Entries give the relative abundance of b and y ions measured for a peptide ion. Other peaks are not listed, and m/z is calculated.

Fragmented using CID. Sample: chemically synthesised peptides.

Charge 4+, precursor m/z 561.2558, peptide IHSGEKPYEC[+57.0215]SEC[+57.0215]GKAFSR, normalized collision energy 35
175.119 : 2 (y1+)
198.106 : 1 (b4++)
205.113 : 2 (y3++)
218.119 : 1 (b6+++)
222.462 : 2 (y6+++)
250.470 : 2 (b7+++)
251.150 : 84 (b2+)
262.151 : 6 (y2+)
275.806 : 3 (y7+++)
304.679 : 2 (y5++)
333.190 : 4 (y6++)
338.182 : 9 (b3+)
347.831 : 2 (y9+++)
347.838 : 2 (b9+++)
375.201 : 3 (b7++)
395.204 : 2 (b4+)
401.174 : 3 (y10+++)
401.182 : 3 (b10+++)
409.219 : 12 (y3+)
413.205 : 36 (y7++)
430.192 : 10 (b11+++)
473.207 : 4 (b12+++)
477.727 : 4 (y8++)
480.257 : 34 (y4+)
498.543 : 7 (y12+++)
521.243 : 24 (y9++)
521.254 : 24 (b9++)
524.246 : 21 (b5+)
530.894 : 67 (y13+++)
545.557 : 51 (b14+++)
573.592 : 25 (y14+++)
588.256 : 5 (b15+++)
601.258 : 38 (y10++)
601.269 : 38 (b10++)
608.352 : 11 (y5+)
611.935 : 12 (b16+++)
635.614 : 165 (y16+++)
652.341 : 13 (b6+)
660.957 : 10 (b17+++)
664.624 : 999 (y17+++)
665.779 : 64 (y11++)
689.968 : 7 (b18+++)
709.306 : 17 (b12++)
710.311 : 25 (y18+++)
747.311 : 22 (y12++)
749.394 : 12 (b7+)
789.322 : 7 (b13++)
795.837 : 108 (y13++)
825.404 : 7 (y7+)
859.885 : 6 (y14++)
881.880 : 1 (b15++)
917.398 : 1 (b16++)
924.406 : 2 (y15++)
952.917 : 3 (y16++)
954.446 : 1 (y8+)
1034.449 : 1 (b18++)
1041.478 : 2 (y9+)
1041.500 : 2 (b9+)
1064.962 : 1 (y18++)
1201.509 : 1 (y10+)
1201.531 : 1 (b10+)
1330.551 : 1 (y11+)

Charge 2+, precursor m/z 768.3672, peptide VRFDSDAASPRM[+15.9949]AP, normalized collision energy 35
256.177 : 25 (b2+)
334.143 : 4 (y3+)
373.187 : 3 (y7++)
396.188 : 2 (b7++)
403.245 : 10 (b3+)
466.219 : 2 (y9++)
475.222 : 3 (b9++)
490.244 : 11 (y4+)
518.272 : 447 (b4+)
567.248 : 6 (y11++)
587.297 : 115 (y5+)
601.799 : 121 (b11++)
605.304 : 23 (b5+)
674.329 : 52 (y6+)
675.317 : 64 (b12++)
710.836 : 128 (b13++)
718.833 : 62 (y13++)
720.331 : 999 (b6+)
745.366 : 39 (y7+)
791.368 : 24 (b7+)
816.403 : 471 (y8+)
862.405 : 59 (b8+)
931.430 : 54 (y9+)
949.437 : 91 (b9+)
1018.462 : 303 (y10+)
1046.490 : 6 (b10+)
1133.489 : 12 (y11+)
1202.591 : 11 (b11+)
1280.558 : 39 (y12+)

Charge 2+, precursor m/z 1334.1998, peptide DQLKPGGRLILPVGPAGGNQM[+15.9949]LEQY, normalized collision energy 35
439.182 : 3 (y3+)
485.272 : 7 (b4+)
552.266 : 5 (y4+)
582.325 : 19 (b5+)
639.346 : 9 (b6+)
694.425 : 11 (b13++)
696.367 : 6 (b7+)
699.302 : 7 (y5+)
771.462 : 1 (b15++)
806.980 : 6 (b16++)
827.360 : 12 (y6+)
835.491 : 27 (b17++)
852.469 : 39 (b8+)
941.403 : 8 (y7+)
965.553 : 53 (b9+)
985.053 : 45 (b20++)
986.520 : 7 (y18++)
998.425 : 10 (y8+)
1043.541 : 20 (y20++)
1055.446 : 43 (y9+)
1058.570 : 48 (b21++)
1078.637 : 345 (b10+)
1115.112 : 42 (b22++)
1126.483 : 16 (y10+)
1156.115 : 63 (y22++)
1191.721 : 999 (b11+)
1212.657 : 133 (y23++)
1223.536 : 85 (y11+)
1280.558 : 283 (y12+)
1288.774 : 25 (b12+)
1379.626 : 12 (y13+)
1387.842 : 327 (b13+)
1444.863 : 120 (b14+)
1476.679 : 531 (y14+)
1541.916 : 11 (b15+)
1589.763 : 141 (y15+)
1612.953 : 84 (b16+)
1669.975 : 44 (b17+)
1702.847 : 10 (y16+)
1726.996 : 32 (b18+)
1815.931 : 6 (y17+)
1841.039 : 32 (b19+)
1969.098 : 23 (b20+)
1972.032 : 9 (y18+)

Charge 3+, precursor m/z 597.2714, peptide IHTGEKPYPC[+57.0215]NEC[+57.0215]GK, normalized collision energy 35
182.586 : 1 (y3++)
204.134 : 4 (y2+)
205.113 : 3 (b4++)
251.150 : 242 (b2+)
304.129 : 1 (y5++)
333.682 : 1 (b6++)
352.198 : 21 (b3+)
364.165 : 30 (y3+)
382.208 : 2 (b7++)
384.144 : 2 (y6++)
409.219 : 1 (b4+)
432.671 : 94 (y7++)
463.740 : 20 (b8++)
493.208 : 8 (y4+)
512.267 : 5 (b9++)
514.202 : 3 (y8++)
538.262 : 7 (b5+)
562.729 : 47 (y9++)
607.250 : 13 (y5+)
626.776 : 53 (y10++)
649.303 : 5 (b11++)
666.357 : 8 (b6+)
691.297 : 12 (y11++)
713.825 : 15 (b12++)
719.808 : 269 (y12++)
763.410 : 4 (b7+)
767.281 : 14 (y6+)
770.332 : 999 (y13++)
822.351 : 30 (b14++)
838.861 : 11 (y14++)
864.334 : 123 (y7+)
926.473 : 15 (b8+)
1027.397 : 8 (y8+)
1124.450 : 47 (y9+)
1252.545 : 1 (y10+)
1381.588 : 1 (y11+)

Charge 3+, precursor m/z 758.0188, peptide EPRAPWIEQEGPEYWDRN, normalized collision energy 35
227.103 : 98 (b2+)
289.162 : 81 (y2+)
369.190 : 63 (b6++)
377.169 : 28 (y5++)
383.204 : 357 (b3+)
404.189 : 273 (y3+)
454.241 : 112 (b4+)
490.217 : 670 (y7++)
490.253 : 670 (b8++)
518.728 : 455 (y8++)
551.294 : 39 (b5+)
554.283 : 219 (b9++)
583.249 : 216 (y9++)
590.268 : 729 (y4+)
618.804 : 701 (b10++)
647.278 : 539 (y10++)
647.315 : 539 (b11++)
695.841 : 115 (b12++)
711.800 : 196 (y11++)
737.373 : 296 (b6+)
753.331 : 26 (y5+)
760.362 : 7 (b13++)
768.342 : 61 (y12++)
841.894 : 308 (b14++)
850.457 : 428 (b7+)
861.381 : 90 (y13++)
882.374 : 129 (y6+)
909.908 : 121 (y14++)
934.934 : 240 (b15++)
945.426 : 55 (y15++)
979.427 : 791 (y7+)
979.500 : 791 (b8+)
992.447 : 243 (b16++)
1023.477 : 167 (y16++)
1036.448 : 999 (y8+)
1072.003 : 211 (y17++)
1107.558 : 105 (b9+)
1165.491 : 255 (y9+)
1236.601 : 161 (b10+)
1293.549 : 224 (y10+)
1293.622 : 224 (b11+)
1422.592 : 50 (y11+)
1519.718 : 6 (b13+)
1535.676 : 3 (y12+)
1682.781 : 3 (b14+)

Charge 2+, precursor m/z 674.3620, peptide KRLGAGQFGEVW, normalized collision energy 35
205.097 : 63 (y1+)
285.203 : 16 (b2+)
292.187 : 1 (b6++)
304.166 : 70 (y2+)
356.217 : 4 (b7++)
398.287 : 9 (b3+)
429.751 : 10 (b8++)
433.208 : 20 (y3+)
455.309 : 9 (b4+)
458.262 : 11 (b9++)
490.230 : 11 (y4+)
522.783 : 265 (b10++)
526.346 : 24 (b5+)
572.317 : 999 (b11++)
583.367 : 18 (b6+)
610.315 : 3 (y11++)
637.298 : 15 (y5+)
711.426 : 64 (b7+)
765.357 : 3 (y6+)
822.378 : 3 (y7+)
858.494 : 45 (b8+)
893.415 : 2 (y8+)
915.516 : 21 (b9+)
950.437 : 3 (y9+)
1044.558 : 130 (b10+)
1063.521 : 13 (y10+)
1143.627 : 202 (b11+)
1219.622 : 26 (y11+)

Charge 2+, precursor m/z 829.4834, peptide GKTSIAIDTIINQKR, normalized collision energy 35
287.171 : 20 (b3+)
303.214 : 33 (y2+)
374.203 : 42 (b4+)
393.721 : 5 (b8++)
431.272 : 36 (y3+)
444.245 : 4 (b9++)
487.287 : 132 (b5+)
494.283 : 9 (y8++)
545.315 : 217 (y4+)
550.825 : 19 (y9++)
557.329 : 6 (b11++)
558.325 : 94 (b6+)
586.343 : 52 (y10++)
614.351 : 9 (b12++)
642.885 : 66 (y11++)
658.399 : 593 (y5+)
671.409 : 177 (b7+)
686.401 : 142 (y12++)
736.925 : 294 (y13++)
742.428 : 43 (b14++)
786.436 : 285 (b8+)
872.531 : 589 (y7+)
887.483 : 35 (b9+)
987.558 : 755 (y8+)
1000.567 : 117 (b10+)
1100.642 : 523 (y9+)
1113.651 : 109 (b11+)
1171.679 : 999 (y10+)
1227.694 : 27 (b12+)
1284.763 : 149 (y11+)
1355.753 : 136 (b13+)
1371.795 : 112 (y12+)
1472.843 : 37 (y13+)
1483.848 : 556 (b14+)

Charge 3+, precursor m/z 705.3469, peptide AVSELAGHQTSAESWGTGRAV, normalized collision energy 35
258.145 : 2 (b3+)
280.661 : 1 (y6++)
345.224 : 37 (y3+)
373.701 : 16 (y7++)
383.198 : 3 (b8++)
387.187 : 6 (b4+)
402.246 : 166 (y4+)
417.217 : 21 (y8++)
447.227 : 4 (b9++)
481.738 : 11 (y9++)
497.751 : 54 (b10++)
500.271 : 17 (b5+)
503.294 : 137 (y5+)
517.257 : 16 (y10++)
541.267 : 20 (b11++)
560.315 : 600 (y6+)
571.309 : 27 (b6+)
576.786 : 27 (b12++)
611.297 : 13 (y12++)
628.330 : 14 (b7+)
641.307 : 233 (b13++)
684.823 : 418 (b14++)
743.855 : 7 (y14++)
746.394 : 142 (y7+)
765.389 : 19 (b8+)
772.366 : 39 (y15++)
777.863 : 313 (b15++)
806.374 : 218 (b16++)
807.885 : 62 (y16++)
833.426 : 100 (y8+)
856.897 : 278 (b17++)
864.427 : 13 (y17++)
885.408 : 51 (b18++)
893.448 : 12 (b9+)
928.948 : 4 (y18++)
962.469 : 42 (y9+)
963.459 : 999 (b19++)
972.464 : 63 (y19++)
994.495 : 38 (b10+)
998.977 : 606 (b20++)
1033.506 : 15 (y10+)
1081.527 : 33 (b11+)
1120.538 : 9 (y11+)
1152.564 : 41 (b12+)
1281.607 : 55 (b13+)
1368.639 : 32 (b14+)

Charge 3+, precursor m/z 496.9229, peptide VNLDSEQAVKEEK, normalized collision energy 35
147.113 : 11 (y1+)
203.103 : 4 (y3++)
214.119 : 87 (b2+)
267.150 : 6 (y4++)
276.155 : 38 (y2+)
316.684 : 12 (y5++)
327.203 : 42 (b3+)
352.203 : 16 (y6++)
405.198 : 15 (y3+)
416.232 : 38 (y7++)
442.230 : 43 (b4+)
480.753 : 189 (y8++)
524.269 : 165 (y9++)
529.262 : 13 (b5+)
533.293 : 13 (y4+)
542.785 : 8 (b10++)
581.783 : 253 (y10++)
607.307 : 62 (b11++)
632.361 : 19 (y5+)
638.325 : 999 (y11++)
658.304 : 32 (b6+)
671.828 : 36 (b12++)
695.346 : 349 (y12++)
703.398 : 10 (y6+)
786.363 : 3 (b7+)
831.457 : 3 (y7+)
857.400 : 5 (b8+)
956.468 : 3 (b9+)
960.500 : 1 (y8+)
1047.532 : 1 (y9+)
1084.563 : 1 (b10+)
1213.606 : 1 (b11+)

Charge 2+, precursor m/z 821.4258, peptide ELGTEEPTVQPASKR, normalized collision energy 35
243.134 : 11 (b2+)
300.155 : 29 (b3+)
303.214 : 20 (y2+)
390.246 : 68 (y3+)
393.235 : 24 (y7++)
401.203 : 92 (b4+)
461.283 : 29 (y4+)
492.285 : 69 (y9++)
530.246 : 42 (b5+)
556.807 : 93 (y10++)
558.336 : 547 (y5+)
621.328 : 160 (y11++)
659.288 : 97 (b6+)
686.394 : 425 (y6+)
700.362 : 279 (y13++)
734.370 : 142 (b14++)
756.341 : 102 (b7+)
785.463 : 994 (y7+)
857.389 : 71 (b8+)
886.510 : 90 (y8+)
956.457 : 42 (b9+)
983.563 : 999 (y9+)
1084.516 : 132 (b10+)
1112.606 : 347 (y10+)
1181.568 : 75 (b11+)
1241.648 : 177 (y11+)
1252.606 : 45 (b12+)
1339.638 : 6 (b13+)
1342.696 : 8 (y12+)
1399.718 : 50 (y13+)
1467.733 : 44 (b14+)

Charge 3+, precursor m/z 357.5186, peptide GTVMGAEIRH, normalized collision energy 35
156.077 : 38 (y1+)
159.076 : 82 (b2+)
213.135 : 85 (y3++)
258.145 : 14 (b3+)
277.656 : 11 (y4++)
312.178 : 22 (y2+)
313.174 : 26 (y5++)
341.685 : 147 (y6++)
389.185 : 17 (b4+)
407.205 : 301 (y7++)
425.262 : 27 (y3+)
446.207 : 1 (b5+)
456.740 : 999 (y8++)
507.263 : 6 (y9++)
517.244 : 1 (b6+)
554.305 : 8 (y4+)
625.342 : 3 (y5+)
646.286 : 1 (b7+)
682.363 : 8 (y6+)
759.371 : 1 (b8+)
813.404 : 1 (y7+)

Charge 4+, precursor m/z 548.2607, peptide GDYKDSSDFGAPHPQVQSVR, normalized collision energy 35
173.056 : 25 (b2+)
175.119 : 6 (y1+)
181.113 : 2 (y3++)
245.143 : 5 (y4++)
274.187 : 2 (y2+)
290.124 : 5 (b5++)
317.510 : 3 (y8+++)
333.640 : 3 (b6++)
336.119 : 16 (b3+)
361.219 : 13 (y3+)
373.540 : 17 (y10+++)
377.156 : 32 (b7++)
392.548 : 12 (y11+++)
407.233 : 40 (y7++)
434.670 : 202 (b8++)
441.570 : 477 (y12+++)
459.862 : 10 (b13+++)
464.214 : 31 (b4+)
475.762 : 43 (y8++)
479.913 : 220 (y13+++)
489.278 : 15 (y4+)
492.213 : 16 (b14+++)
508.204 : 377 (b9++)
524.288 : 956 (y9++)
534.899 : 45 (b15+++)
536.715 : 141 (b10++)
537.934 : 18 (y15+++)
559.807 : 102 (y10++)
567.922 : 9 (b16+++)
572.233 : 204 (b11++)
576.276 : 82 (y16+++)
579.241 : 17 (b5+)
588.318 : 999 (y11++)
588.346 : 999 (y5+)
618.975 : 101 (y17+++)
639.618 : 14 (b18+++)
661.852 : 249 (y12++)
666.273 : 24 (b6+)
672.641 : 35 (b19+++)
673.329 : 475 (y18+++)
689.289 : 19 (b13++)
711.671 : 11 (y19+++)
716.405 : 27 (y6+)
719.365 : 167 (y13++)
753.305 : 77 (b7+)
801.845 : 4 (b15++)
806.397 : 5 (y15++)
813.458 : 23 (y7+)
851.379 : 16 (b16++)
863.911 : 3 (y16++)
868.332 : 279 (b8+)
915.408 : 2 (b17++)
950.517 : 5 (y8+)
958.924 : 1 (b18++)
1008.458 : 1 (b19++)
1009.490 : 1 (y18++)
1015.400 : 6 (b9+)
1072.422 : 7 (b10+)
1143.459 : 1 (b11+)